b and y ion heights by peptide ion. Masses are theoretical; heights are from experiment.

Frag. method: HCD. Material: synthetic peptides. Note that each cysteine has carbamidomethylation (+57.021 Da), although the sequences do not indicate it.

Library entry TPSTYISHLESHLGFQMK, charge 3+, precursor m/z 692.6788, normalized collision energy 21
147.113 <7> <y1>; 199.108 <52> <b2>; 278.153 <6> <y2>; 286.140 <9> <b3>; 387.187 <13> <b4>;
430.726 <6> <y7^2+>; 444.217 <6> <b8^2+>; 474.242 <19> <y8^2+>; 500.759 <6> <b9^2+>; 538.763 <6> <y9^2+>;
550.251 <12> <b5>; 565.280 <15> <b10^2+>; 595.305 <9> <y10^2+>; 608.796 <6> <b11^2+>; 610.302 <39> <y5>;
663.335 <18> <b6>; 663.835 <16> <y11^2+>; 677.325 <24> <b12^2+>; 707.351 <36> <y12^2+>; 723.386 <15> <y6>;
733.867 <31> <b13^2+>; 750.367 <3> <b7>; 762.378 <3> <b14^2+>; 763.893 <40> <y13^2+>; 835.912 <4> <b15^2+>;
845.424 <45> <y14^2+>; 860.445 <6> <y7>; 887.426 <9> <b8>; 895.948 <28> <y15^2+>; 899.942 <12> <b16^2+>;
939.464 <100> <y16^2+>; 947.477 <10> <y8>; 965.462 <12> <b17^2+>; 987.991 <7> <y17^2+>; 1076.519 <6> <y9>;
1129.552 <6> <b10>; 1189.603 <3> <y10>

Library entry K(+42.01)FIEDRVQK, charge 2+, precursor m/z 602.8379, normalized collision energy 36
147.113 <11> <y1>; 275.171 <2> <y2>; 318.181 <39> <b2>; 374.240 <2> <y3>; 431.265 <11> <b3>;
444.251 <2> <y7^2+>; 517.785 <2> <y8^2+>; 530.341 <19> <y4>; 645.368 <28> <y5>; 774.410 <57> <y6>;
831.436 <10> <b6>; 887.495 <100> <y7>; 930.504 <4> <b7>; 1034.563 <51> <y8>; 1058.563 <8> <b8>

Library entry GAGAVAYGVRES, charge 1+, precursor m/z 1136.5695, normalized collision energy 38
129.066 <9> <b2>; 186.087 <42> <b3>; 257.124 <100> <b4>; 356.193 <38> <b5>; 391.194 <24> <y3>;
427.230 <22> <b6>; 490.262 <7> <y4>; 547.283 <15> <y5>; 590.293 <6> <b7>; 647.315 <7> <b8>;
710.347 <11> <y6>; 781.384 <8> <y7>; 880.452 <2> <y8>; 902.484 <16> <b10>; 951.489 <3> <y9>;
1008.511 <2> <y10>; 1031.527 <8> <b11>

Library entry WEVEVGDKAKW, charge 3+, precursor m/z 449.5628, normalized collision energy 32
205.097 <46> <y1>; 266.666 <8> <y4^2+>; 316.129 <21> <b2>; 324.179 <6> <y5^2+>; 333.192 <33> <y2>;
352.690 <15> <y6^2+>; 402.224 <35> <y7^2+>; 404.229 <25> <y3>; 415.198 <3> <b3>; 466.745 <15> <y8^2+>;
516.280 <12> <y9^2+>; 532.324 <31> <y4>; 544.240 <3> <b4>; 571.796 <20> <b10^2+>; 580.801 <10> <y10^2+>;
647.351 <13> <y5>; 704.373 <100> <y6>; 803.441 <55> <y7>; 932.484 <36> <y8>

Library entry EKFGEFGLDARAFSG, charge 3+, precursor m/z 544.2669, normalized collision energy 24
163.071 <40> <y2>; 258.145 <2> <b2>; 310.140 <3> <y3>; 362.175 <5> <y7^2+>; 398.187 <4> <b7^2+>;
405.213 <3> <b3>; 418.717 <10> <y8^2+>; 447.227 <4> <y9^2+>; 454.729 <5> <b8^2+>; 462.235 <2> <b4>;
512.243 <3> <b9^2+>; 520.762 <5> <y10^2+>; 537.278 <9> <y5>; 591.277 <6> <b5>; 608.315 <30> <y6>;
625.812 <5> <b11^2+>; 661.330 <15> <b12^2+>; 687.328 <4> <y13^2+>; 723.342 <100> <y7>; 734.865 <34> <b13^2+>;
738.346 <4> <b6>; 751.375 <2> <y14^2+>; 778.381 <18> <b14^2+>; 795.367 <23> <b7>; 836.426 <10> <y8>;
893.448 <11> <y9>; 908.451 <3> <b8>; 1023.478 <2> <b9>

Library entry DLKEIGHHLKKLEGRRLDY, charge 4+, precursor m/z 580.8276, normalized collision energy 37
182.081 <16> <y1>; 229.118 <14> <b2>; 390.212 <56> <y6^2+>; 465.743 <4> <b8^2+>; 486.256 <21> <b4>;
509.963 <54> <y12^3+>; 555.650 <27> <y13^3+>; 574.657 <38> <y14^3+>; 575.322 <29> <y9^2+>; 612.352 <57> <y15^3+>;
637.706 <18> <b16^3+>; 639.370 <76> <y10^2+>; 655.366 <68> <y16^3+>; 656.361 <13> <b6>; 695.912 <100> <y11^2+>;
698.064 <58> <y17^3+>; 764.441 <90> <y12^2+>; 771.444 <14> <b13^2+>; 793.420 <25> <b7>; 832.971 <14> <y13^2+>;
861.482 <57> <y14^2+>; 918.024 <24> <y15^2+>; 982.545 <16> <y16^2+>

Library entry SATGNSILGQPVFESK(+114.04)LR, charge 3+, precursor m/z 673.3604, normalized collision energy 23
159.076 <18> <b2>; 175.119 <4> <y1>; 260.124 <10> <b3>; 288.203 <6> <y2>; 309.190 <1> <y4^2+>;
317.146 <2> <b4>; 373.711 <1> <y5^2+>; 431.188 <6> <b5>; 447.246 <15> <y6^2+>; 518.221 <5> <b6>;
530.341 <5> <y3>; 545.306 <100> <y8^2+>; 609.336 <6> <y9^2+>; 617.373 <20> <y4>; 631.305 <6> <b7>;
637.846 <23> <y10^2+>; 694.388 <42> <y11^2+>; 744.389 <8> <b8>; 746.416 <22> <y5>; 750.930 <18> <y12^2+>;
794.446 <20> <y13^2+>; 801.410 <3> <b9>; 851.468 <11> <y14^2+>; 879.979 <27> <y15^2+>; 893.484 <67> <y6>;
922.481 <3> <b17^2+>; 929.469 <20> <b10>; 930.502 <37> <y16^2+>; 992.552 <7> <y7>; 1089.605 <48> <y8>;
1125.590 <4> <b12>; 1217.664 <1> <y9>; 1274.685 <6> <y10>; 1387.769 <3> <y11>

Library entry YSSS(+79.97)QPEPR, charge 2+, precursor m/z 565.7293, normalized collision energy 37
175.119 <7> <y1>; 249.637 <6> <y4^2+>; 251.103 <17> <b2>; 272.172 <78> <y2>; 338.135 <2> <b3>;
401.214 <3> <y3>; 498.267 <100> <y4>; 626.326 <12> <y5>; 793.324 <2> <y6>; 880.356 <2> <y7>;
967.388 <5> <y8>

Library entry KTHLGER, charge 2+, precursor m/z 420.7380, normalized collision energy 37
175.119 <57> <y1>; 304.162 <4> <y2>; 306.167 <66> <y5^2+>; 356.690 <7> <y6^2+>; 361.183 <59> <y3>;
474.267 <100> <y4>; 611.326 <60> <y5>; 712.374 <62> <y6>

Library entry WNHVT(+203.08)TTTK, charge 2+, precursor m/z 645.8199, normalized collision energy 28
147.113 <20> <y1>; 248.160 <24> <y2>; 301.130 <46> <b2>; 349.208 <11> <y3>; 438.188 <100> <b3>;
450.256 <18> <y4>; 495.759 <70> <y7^2+>; 537.257 <77> <b4>; 552.780 <17> <y8^2+>; 754.383 <31> <y5>;
853.451 <25> <y6>; 942.432 <12> <b6>; 990.510 <27> <y7>

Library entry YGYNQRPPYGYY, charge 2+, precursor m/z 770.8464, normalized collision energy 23
182.081 <20> <y1>; 221.092 <19> <b2>; 345.145 <22> <y2>; 384.155 <12> <b3>; 402.166 <8> <y3>;
440.209 <2> <b7^2+>; 488.735 <3> <b8^2+>; 498.198 <10> <b4>; 565.229 <2> <y4>; 570.267 <14> <b9^2+>;
579.272 <3> <y9^2+>; 598.778 <29> <b10^2+>; 626.257 <10> <b5>; 660.804 <17> <y10^2+>; 662.282 <5> <y5>;
680.309 <72> <b11^2+>; 689.315 <8> <y11^2+>; 759.335 <100> <y6>; 782.358 <81> <b6>; 879.411 <3> <b7>;
915.436 <37> <y7>; 976.464 <7> <b8>; 1043.495 <21> <y8>; 1139.527 <26> <b9>; 1157.537 <31> <y9>;
1196.548 <25> <b10>; 1320.601 <6> <y10>; 1359.612 <8> <b11>; 1377.622 <8> <y11>

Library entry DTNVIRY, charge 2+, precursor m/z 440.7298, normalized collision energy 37
182.081 <87> <y1>; 217.082 <26> <b2>; 331.125 <9> <b3>; 338.182 <69> <y2>; 451.266 <98> <y3>;
543.277 <4> <b5>; 550.335 <63> <y4>; 664.378 <100> <y5>